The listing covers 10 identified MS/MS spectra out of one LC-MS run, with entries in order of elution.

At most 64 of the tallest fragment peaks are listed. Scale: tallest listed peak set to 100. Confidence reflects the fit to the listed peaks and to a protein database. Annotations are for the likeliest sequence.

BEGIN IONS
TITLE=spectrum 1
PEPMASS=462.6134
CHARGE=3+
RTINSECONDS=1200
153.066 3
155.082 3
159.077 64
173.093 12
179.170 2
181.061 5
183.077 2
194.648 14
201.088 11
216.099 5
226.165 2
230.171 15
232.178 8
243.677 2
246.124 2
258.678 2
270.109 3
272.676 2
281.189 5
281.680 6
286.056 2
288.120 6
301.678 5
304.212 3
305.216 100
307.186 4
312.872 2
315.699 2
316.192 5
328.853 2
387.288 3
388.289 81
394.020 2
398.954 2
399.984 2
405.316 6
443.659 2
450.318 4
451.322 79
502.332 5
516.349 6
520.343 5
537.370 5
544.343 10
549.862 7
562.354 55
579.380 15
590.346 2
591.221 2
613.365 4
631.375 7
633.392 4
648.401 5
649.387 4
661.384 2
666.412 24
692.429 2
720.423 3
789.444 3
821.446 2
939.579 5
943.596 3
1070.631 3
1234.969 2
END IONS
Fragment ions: 451.322 y1 +K(+304.21); 226.165 y1^2; 579.380 y2 +Q; 666.412 y3 +S; 549.862 y4^2 +K(+304.21); 159.077 b2 +SA; 288.120 b3 +E; 720.423 b4 +K(+304.21); 562.354 y2-17; 281.680 y2-17^2; 648.401 y3-18; 649.387 y3-17; 270.109 b3-18; 789.444 b5-18; 692.429 a4; 173.093 int AE-28; 183.077 int AE-18; 201.088 int AE; 216.099 int SQ; 502.332 int K(+304.21)S-18; 520.343 int K(+304.21)S; 633.392 int AEK(+304.21); 305.216 tag ion
Best hit: SAEK(+304.21)SQK(+304.21) (0.98)
Formula: C47[13C]14H106N12[15N]4O19 | Backbone bonds with an ion: 5 of 6 | Neutral mass: 1384.818 Da

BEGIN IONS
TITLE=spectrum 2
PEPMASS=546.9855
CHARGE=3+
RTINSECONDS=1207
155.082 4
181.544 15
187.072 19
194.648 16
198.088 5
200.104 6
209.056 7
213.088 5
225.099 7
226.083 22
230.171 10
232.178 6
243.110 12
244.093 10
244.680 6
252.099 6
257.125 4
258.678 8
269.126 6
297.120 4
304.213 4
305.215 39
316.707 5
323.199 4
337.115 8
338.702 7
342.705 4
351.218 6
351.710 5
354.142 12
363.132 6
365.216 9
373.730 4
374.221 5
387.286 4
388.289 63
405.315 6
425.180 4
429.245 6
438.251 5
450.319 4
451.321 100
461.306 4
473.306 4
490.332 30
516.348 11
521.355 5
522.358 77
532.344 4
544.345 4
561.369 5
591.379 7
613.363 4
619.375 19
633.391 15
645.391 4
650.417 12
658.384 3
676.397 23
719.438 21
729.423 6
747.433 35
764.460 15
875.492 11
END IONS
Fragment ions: 451.321 y1 +K(+304.21); 522.358 y2 +A; 650.417 y3 +Q; 764.460 y4 +N; 490.332 b2 +K(+304.21)G; 619.375 b3 +E; 676.397 b4 +G; 338.702 b4^2; 747.433 b5 +A; 374.221 b5^2; 875.492 b6 +Q; 438.251 b6^2; 633.391 y3-17; 473.306 b2-17; 658.384 b4-18; 729.423 b5-18; 365.216 b5-18^2; 429.245 b6-18^2; 405.315 a1; 591.379 a3; 719.438 a5; 187.072 int GE; 200.104 int AQ; 226.083 int GEG-18; 243.110 int QN; 244.093 int GEG; 257.125 int GAQ; 305.215 tag ion
Best hit: K(+304.21)GEGAQNQAK(+304.21) (0.95)
Formula: C57[13C]14H121N17[15N]4O22 | Backbone bonds with an ion: 8 of 9 | Neutral mass: 1637.935 Da

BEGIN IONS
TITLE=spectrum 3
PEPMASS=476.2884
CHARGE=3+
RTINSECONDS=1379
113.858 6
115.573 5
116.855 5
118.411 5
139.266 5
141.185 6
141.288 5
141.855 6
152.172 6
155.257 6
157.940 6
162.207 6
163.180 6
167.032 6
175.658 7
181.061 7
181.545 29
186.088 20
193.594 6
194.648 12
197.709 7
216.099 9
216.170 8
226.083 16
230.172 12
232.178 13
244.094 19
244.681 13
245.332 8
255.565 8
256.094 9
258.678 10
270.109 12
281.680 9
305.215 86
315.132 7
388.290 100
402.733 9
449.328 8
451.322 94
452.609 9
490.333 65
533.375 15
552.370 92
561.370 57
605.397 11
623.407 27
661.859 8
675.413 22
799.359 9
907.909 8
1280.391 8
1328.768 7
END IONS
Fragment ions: 451.322 y1 +K(+304.21); 552.370 y2 +T; 623.407 y3 +A; 490.333 b2 +K(+304.21)G; 561.370 b3 +A; 675.413 b4 +N; 402.733 b5^2 +E; 605.397 y3-18; 533.375 a3; 186.088 int AN; 216.099 int NE-28; 226.083 int NE-18; 244.094 int NE; 315.132 int ANE; 305.215 tag ion
Best hit: K(+304.21)GANEATK(+304.21) (0.90)
Formula: C49[13C]14H109N13[15N]4O19 | Backbone bonds with an ion: 6 of 7 | Neutral mass: 1425.843 Da

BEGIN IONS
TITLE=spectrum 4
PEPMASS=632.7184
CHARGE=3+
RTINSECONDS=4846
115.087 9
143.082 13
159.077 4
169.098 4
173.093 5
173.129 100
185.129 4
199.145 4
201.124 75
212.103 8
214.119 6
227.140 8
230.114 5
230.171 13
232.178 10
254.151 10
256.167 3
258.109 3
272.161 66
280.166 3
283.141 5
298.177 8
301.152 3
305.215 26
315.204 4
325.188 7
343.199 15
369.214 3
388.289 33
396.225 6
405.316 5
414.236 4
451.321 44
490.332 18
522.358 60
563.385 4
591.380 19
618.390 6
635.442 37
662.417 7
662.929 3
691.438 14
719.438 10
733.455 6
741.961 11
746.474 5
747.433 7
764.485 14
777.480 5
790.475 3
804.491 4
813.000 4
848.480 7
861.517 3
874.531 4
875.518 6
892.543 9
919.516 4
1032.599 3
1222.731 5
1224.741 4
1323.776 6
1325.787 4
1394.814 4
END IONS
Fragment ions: 451.321 y1 +K(+304.21); 522.358 y2 +A; 635.442 y3 +L; 764.485 y4 +E; 892.543 y5 +Q; 662.929 y6^2 +K(+304.21); 691.438 y7^2 +G; 741.961 y8^2 +T; 777.480 y9^2 +A; 813.000 y10^2 +A; 201.124 b2 +SL; 272.161 b3 +A; 343.199 b4 +A; 414.236 b5 +A; 746.474 y4-18; 874.531 y5-18; 875.518 y5-17; 733.455 y8-17^2; 804.491 y10-17^2; 254.151 b3-18; 325.188 b4-18; 396.225 b5-18; 173.129 a2; 315.204 a4; 115.087 int AA-28; 143.082 int AA; 159.077 int TG; 173.093 int AT; 185.129 int LA; 212.103 int ATG-18; 214.119 int AAA; 230.114 int ATG; 256.167 int LAA; 258.109 int QE; 301.152 int AATG; 490.332 int GK(+304.21); 591.380 int TGK(+304.21); 618.390 int GK(+304.21)Q; 662.417 int ATGK(+304.21); 719.438 int TGK(+304.21)Q; 747.433 int GK(+304.21)QE; 305.215 tag ion
Best hit: SLAAATGK(+304.21)QELAK(+304.21) (0.99)
Formula: C71[13C]14H148N18[15N]4O25 | Backbone bonds with an ion: 11 of 12 | Neutral mass: 1895.133 Da

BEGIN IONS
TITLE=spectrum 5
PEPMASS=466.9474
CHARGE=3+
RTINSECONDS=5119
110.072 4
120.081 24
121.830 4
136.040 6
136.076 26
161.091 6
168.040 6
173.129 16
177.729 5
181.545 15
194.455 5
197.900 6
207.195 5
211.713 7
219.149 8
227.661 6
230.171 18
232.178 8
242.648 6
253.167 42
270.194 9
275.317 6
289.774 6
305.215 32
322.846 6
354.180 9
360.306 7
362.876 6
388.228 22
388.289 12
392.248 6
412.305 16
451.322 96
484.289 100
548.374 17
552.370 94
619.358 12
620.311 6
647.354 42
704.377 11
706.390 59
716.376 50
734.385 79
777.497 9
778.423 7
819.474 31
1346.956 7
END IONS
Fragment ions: 451.322 y1 +K(+304.21); 552.370 y2 +T; 270.194 b2 +IR; 484.289 b4 +VD; 242.648 b4^2; 647.354 b5 +Y; 734.385 b6 +S; 253.167 b2-17; 716.376 b6-18; 619.358 a5; 706.390 a6; 136.076 imm. Y; 305.215 tag ion
Best hit: IRVDYSITK(+304.21) (0.99)
Formula: C57[13C]7H108N14[15N]2O18 | Backbone bonds with an ion: 6 of 8 | Neutral mass: 1397.820 Da

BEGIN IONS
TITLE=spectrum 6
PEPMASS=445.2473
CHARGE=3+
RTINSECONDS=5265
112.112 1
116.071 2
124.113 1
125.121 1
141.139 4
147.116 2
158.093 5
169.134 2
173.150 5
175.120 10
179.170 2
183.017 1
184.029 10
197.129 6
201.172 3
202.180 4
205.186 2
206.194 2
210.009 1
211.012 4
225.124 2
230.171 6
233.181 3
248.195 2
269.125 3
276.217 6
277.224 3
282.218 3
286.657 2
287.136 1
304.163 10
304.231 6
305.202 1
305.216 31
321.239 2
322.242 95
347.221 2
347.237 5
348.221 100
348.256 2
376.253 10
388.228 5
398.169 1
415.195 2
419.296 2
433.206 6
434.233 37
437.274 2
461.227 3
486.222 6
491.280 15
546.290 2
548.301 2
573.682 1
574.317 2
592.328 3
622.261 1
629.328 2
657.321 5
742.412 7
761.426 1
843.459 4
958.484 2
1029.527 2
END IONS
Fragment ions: 175.120 y1 +R; 304.163 y2 +E; 433.206 y3 +E; 546.290 y4 +L; 629.328 y5 +T(-18.01); 742.412 y6 +L; 843.459 y7 +T; 958.484 y8 +D; 376.253 b1 +(+304.21)-A; 491.280 b2 +D; 592.328 b3 +T; 158.093 y1-17; 287.136 y2-17; 415.195 y3-18; 574.317 b3-18; 348.256 a1; 305.216 tag ion
Best hit: (+304.21)-ADTLT(-18.01)LEER (0.90)
Formula: C51[13C]7H97N13[15N]2O20 | Backbone bonds with an ion: 8 of 8 | Neutral mass: 1332.720 Da

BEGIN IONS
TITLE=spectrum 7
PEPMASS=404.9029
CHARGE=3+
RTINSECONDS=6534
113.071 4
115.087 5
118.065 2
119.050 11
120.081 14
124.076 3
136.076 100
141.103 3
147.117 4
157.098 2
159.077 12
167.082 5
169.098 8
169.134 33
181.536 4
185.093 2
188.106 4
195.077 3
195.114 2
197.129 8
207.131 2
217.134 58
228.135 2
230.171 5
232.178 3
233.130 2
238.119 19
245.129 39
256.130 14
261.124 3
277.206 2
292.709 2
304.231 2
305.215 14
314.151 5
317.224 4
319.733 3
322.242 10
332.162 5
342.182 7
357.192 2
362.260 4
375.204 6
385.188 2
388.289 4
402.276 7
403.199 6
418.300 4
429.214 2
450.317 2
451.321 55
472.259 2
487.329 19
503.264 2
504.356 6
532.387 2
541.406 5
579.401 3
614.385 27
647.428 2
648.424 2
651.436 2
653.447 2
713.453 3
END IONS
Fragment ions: 451.321 y1 +K(+304.21); 614.385 y2 +Y; 713.453 y3 +V; 159.077 b2 +AS; 256.130 b3 +P; 403.199 b4 +F; 238.119 b3-18; 385.188 b4-18; 228.135 a3; 375.204 a4; 157.098 int SP-28; 167.082 int SP-18; 169.134 int PV-28; 185.093 int SP; 197.129 int PV; 217.134 int PF-28; 245.129 int PF; 314.151 int SPF-18; 332.162 int SPF; 342.182 int PFP; 429.214 int SPFP; 120.081 imm. F; 136.076 imm. Y; 305.215 tag ion
Best hit: ASPFPVYK(+304.21) (0.99)
Formula: C53[13C]7H90N10[15N]2O14 | Backbone bonds with an ion: 6 of 7 | Neutral mass: 1211.687 Da

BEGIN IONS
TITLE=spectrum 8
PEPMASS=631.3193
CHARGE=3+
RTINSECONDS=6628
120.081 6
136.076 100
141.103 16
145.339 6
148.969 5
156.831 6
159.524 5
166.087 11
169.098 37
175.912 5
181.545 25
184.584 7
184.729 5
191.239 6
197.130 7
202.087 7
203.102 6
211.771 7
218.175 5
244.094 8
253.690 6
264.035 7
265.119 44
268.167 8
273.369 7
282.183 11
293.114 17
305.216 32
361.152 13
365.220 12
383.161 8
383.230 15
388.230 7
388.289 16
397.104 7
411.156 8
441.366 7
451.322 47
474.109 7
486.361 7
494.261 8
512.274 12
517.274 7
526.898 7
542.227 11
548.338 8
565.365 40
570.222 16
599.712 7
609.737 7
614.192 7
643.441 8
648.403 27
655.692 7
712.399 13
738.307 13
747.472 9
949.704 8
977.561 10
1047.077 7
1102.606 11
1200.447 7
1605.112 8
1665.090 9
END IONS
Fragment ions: 451.322 y1 +K(+304.21); 565.365 y2 +N; 712.399 y3 +M(+15.99); 293.114 b2 +YE; 570.222 b5 +GGY; 738.307 b7 +PA; 548.338 y2-17; 648.403 y3-64; 747.472 y4-64; 977.561 y6-64; 512.274 y6-18^2; 265.119 a2; 542.227 a5; 244.094 int EGG; 282.183 int PAL; 383.230 int PALT; 136.076 imm. Y; 305.216 tag ion
Best hit: YEGGYPALTEVM(+15.99)NK(+304.21) (0.90)
Formula: C78[13C]7H131N17[15N]2O27S | Backbone bonds with an ion: 6 of 13 | Neutral mass: 1890.936 Da

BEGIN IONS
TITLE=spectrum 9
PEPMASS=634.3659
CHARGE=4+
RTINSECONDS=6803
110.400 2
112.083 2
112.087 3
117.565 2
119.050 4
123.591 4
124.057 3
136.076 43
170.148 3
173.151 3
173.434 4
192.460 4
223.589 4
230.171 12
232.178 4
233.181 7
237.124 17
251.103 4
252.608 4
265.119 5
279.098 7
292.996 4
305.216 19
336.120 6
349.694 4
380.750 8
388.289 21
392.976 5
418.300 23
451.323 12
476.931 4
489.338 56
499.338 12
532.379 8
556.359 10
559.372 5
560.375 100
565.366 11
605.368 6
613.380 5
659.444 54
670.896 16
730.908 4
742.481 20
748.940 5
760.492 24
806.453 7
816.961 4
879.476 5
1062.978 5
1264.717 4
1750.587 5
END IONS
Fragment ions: 451.323 y1 +K(+304.21); 565.366 y2 +N; 499.338 y3^2 +K(+304.21); 556.359 y4^2 +N; 613.380 y5^2 +N; 670.896 y6^2 +D; 748.940 y8^2 +GV; 806.453 y9^2 +N(+0.98); 418.300 b1 +(+304.21)-L; 489.338 b2 +A; 560.375 b3 +A; 659.444 b4 +V; 760.492 b5 +T; 879.476 y10-17^2; 742.481 b5-18; 532.379 a3; 237.124 int TY-28; 251.103 int YN(+0.98)-28; 265.119 int TY; 279.098 int YN(+0.98); 336.120 int YN(+0.98)G; 136.076 imm. Y; 305.216 tag ion
Best hit: (+304.21)-LAAVTYN(+0.98)GVDNNK(+304.21)NK(+304.21) (0.90)
Formula: C93[13C]21H187N23[15N]6O34 | Backbone bonds with an ion: 13 of 14 | Neutral mass: 2533.434 Da

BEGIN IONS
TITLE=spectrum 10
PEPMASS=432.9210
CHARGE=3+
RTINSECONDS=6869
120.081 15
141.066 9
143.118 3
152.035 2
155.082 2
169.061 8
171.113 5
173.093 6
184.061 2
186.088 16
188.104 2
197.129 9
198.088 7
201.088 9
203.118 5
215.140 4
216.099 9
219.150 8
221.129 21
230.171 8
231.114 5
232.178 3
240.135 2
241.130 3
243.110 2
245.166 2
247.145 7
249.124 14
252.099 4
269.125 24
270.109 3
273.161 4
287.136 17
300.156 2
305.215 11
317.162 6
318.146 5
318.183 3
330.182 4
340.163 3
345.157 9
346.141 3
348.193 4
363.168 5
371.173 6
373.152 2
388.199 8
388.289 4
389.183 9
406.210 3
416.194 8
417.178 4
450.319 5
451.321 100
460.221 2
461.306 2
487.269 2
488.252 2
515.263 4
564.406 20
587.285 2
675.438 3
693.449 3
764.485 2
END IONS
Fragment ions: 451.321 y1 +K(+304.21); 564.406 y2 +L; 693.449 y3 +E; 764.485 y4 +A; 186.088 b2 +AN; 287.136 b3 +T; 675.438 y3-18; 169.061 b2-17; 269.125 b3-18; 270.109 b3-17; 416.194 b4-18; 417.178 b4-17; 515.263 b5-18; 587.285 b6-17; 143.118 int VA-28; 171.113 int VA; 173.093 int AE-28; 188.104 int NT-28; 198.088 int NT-18; 201.088 int AE; 216.099 int NT; 219.150 int FV-28; 221.129 int TF-28; 231.114 int TF-18; 247.145 int FV; 249.124 int TF; 300.156 int VAE; 318.183 int FVA; 330.182 int TFV-18; 345.157 int NTF-18; 348.193 int TFV; 363.168 int NTF; 120.081 imm. F; 305.215 tag ion
Best hit: ANTFVAELK(+304.21) (0.99)
Formula: C53[13C]7H98N12[15N]2O17 | Backbone bonds with an ion: 6 of 8 | Neutral mass: 1295.741 Da

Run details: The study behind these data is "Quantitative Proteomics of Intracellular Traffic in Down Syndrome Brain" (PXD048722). Species sampled: Mus musculus. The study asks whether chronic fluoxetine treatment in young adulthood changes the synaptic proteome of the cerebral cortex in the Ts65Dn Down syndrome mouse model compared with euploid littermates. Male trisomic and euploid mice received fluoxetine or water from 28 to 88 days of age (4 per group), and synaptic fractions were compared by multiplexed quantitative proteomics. Sample details: strain: Ts65Dn x B6C3F1 offspring; material: cerebral cortex synaptic fraction; extract: Triton-insoluble synaptic fraction. Protease for the digest: trypsin. Acquisition was done on Orbitrap Fusion.